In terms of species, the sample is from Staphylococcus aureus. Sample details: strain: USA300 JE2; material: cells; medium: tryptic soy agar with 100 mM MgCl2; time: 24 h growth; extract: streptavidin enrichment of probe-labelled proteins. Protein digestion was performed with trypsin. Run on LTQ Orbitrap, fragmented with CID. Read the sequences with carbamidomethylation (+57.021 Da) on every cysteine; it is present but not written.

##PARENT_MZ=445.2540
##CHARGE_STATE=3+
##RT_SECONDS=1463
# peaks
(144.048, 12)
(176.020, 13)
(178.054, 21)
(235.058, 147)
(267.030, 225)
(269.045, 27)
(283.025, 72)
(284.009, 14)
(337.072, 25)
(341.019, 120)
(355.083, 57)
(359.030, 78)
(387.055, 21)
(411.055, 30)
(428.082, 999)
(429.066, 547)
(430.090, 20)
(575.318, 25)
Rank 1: IALVVYADGEKR (confidence 40%)
Measured neutral mass: 1332.740 Da
Explained peaks: y10^2+ at 575.318